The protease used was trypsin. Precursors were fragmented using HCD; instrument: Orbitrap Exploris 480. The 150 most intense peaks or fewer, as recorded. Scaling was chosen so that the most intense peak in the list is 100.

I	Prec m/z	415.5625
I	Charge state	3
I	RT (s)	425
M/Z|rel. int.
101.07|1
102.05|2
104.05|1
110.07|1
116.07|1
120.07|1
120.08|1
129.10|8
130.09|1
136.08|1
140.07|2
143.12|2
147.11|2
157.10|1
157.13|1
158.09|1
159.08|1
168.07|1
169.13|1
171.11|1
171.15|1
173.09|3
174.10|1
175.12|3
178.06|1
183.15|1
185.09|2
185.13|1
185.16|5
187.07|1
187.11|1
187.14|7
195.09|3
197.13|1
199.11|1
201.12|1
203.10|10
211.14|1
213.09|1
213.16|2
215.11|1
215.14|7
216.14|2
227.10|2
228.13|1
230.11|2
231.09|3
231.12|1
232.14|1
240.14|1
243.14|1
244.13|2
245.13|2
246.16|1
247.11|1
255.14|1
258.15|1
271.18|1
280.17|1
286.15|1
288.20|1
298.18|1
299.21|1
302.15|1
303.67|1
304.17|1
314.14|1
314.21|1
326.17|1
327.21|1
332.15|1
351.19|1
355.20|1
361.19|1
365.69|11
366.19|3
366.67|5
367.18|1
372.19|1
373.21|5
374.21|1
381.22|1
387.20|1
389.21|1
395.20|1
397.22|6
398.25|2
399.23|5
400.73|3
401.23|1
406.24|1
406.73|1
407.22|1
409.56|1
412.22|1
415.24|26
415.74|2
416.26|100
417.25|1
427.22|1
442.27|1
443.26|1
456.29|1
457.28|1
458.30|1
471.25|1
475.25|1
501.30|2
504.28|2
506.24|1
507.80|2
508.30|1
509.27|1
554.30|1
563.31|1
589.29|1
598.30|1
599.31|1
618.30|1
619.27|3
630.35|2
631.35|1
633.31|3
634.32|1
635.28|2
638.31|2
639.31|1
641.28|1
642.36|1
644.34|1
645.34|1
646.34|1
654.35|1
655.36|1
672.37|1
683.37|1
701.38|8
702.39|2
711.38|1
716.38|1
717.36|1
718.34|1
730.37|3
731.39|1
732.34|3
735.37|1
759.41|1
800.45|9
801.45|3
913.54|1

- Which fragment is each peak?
  y1 +K = 147.11, y3 +PE = 373.21, y3 2+ = 187.11, y4 +K = 501.30, y5 +E = 630.35, y6 +A = 701.38, y6 2+ = 351.19, y7 +V = 800.45, y7 2+ = 400.73, y8 +L = 913.54, y9 2+ +T = 507.80, b3 +TET = 332.15, y1-H2O = 129.10, y1-NH3 = 130.09, y2-H2O = 258.15, y3-H2O = 355.20, y6-H2O = 683.37, y10-H2O 2+ = 563.31, b2-H2O = 213.09, b3-H2O = 314.14, b4-H2O = 427.22, a2 = 203.10, parent-H2O 3+ = 409.56, int(TLV) = 314.21, immonium E = 102.05, y3 13C = 374.21, y7 2+ 13C = 401.23, y9 2+ 13C = 508.30, y5 13C = 631.35, y6 13C = 702.39, y7 13C = 801.45

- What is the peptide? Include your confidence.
  #1 TETLVAEKPEK	99%

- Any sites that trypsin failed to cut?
  Missed sites: 0.

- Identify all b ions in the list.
  b3.

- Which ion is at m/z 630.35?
  The peak at m/z 630.35 is y5: the last 5 residues (EKPEK), charge 1+.

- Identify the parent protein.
  Chaperonin GroEL (groEL, A0A1M4XDI5, Desulfofundulus australicus), residues 516 to 526 (not unique: other genes encoding it, 2).